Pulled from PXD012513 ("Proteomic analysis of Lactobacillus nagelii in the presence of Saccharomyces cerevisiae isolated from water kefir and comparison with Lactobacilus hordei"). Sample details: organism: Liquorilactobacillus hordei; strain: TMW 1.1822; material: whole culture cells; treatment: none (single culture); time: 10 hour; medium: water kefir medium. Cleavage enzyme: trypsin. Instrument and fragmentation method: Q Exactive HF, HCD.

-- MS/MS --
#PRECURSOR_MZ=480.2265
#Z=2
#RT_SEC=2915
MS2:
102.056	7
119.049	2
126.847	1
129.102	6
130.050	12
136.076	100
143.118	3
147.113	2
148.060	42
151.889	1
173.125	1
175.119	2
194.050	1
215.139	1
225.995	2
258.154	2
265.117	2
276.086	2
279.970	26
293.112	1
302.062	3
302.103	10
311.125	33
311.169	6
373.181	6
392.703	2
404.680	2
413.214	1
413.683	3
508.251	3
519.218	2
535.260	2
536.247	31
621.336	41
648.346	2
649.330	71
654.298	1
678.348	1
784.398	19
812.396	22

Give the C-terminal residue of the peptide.
Glutamate, written E.

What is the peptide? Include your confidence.
TRDYIYE
Match probability: 99%
Lower-ranked matches: nothing close

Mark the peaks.
148.06,y(1)
311.13,y(2)
258.15,b(2)
373.18,b(3)
536.25,b(4)
649.33,b(5)
812.40,b(6)
130.05,y(1)-H2O
293.11,y(2)-H2O
519.22,b(4)-NH3
508.25,a(4)
621.34,a(5)
784.40,a(6)
102.06,imm(E)
136.08,imm(Y)

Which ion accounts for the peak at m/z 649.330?
At m/z 649.330 the ion is b(5), which denotes the first 5 residues (TRDYI), charge 1+.

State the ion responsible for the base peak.
m/z 136.076 is identified as imm(Y), representing the immonium ion of tyrosine.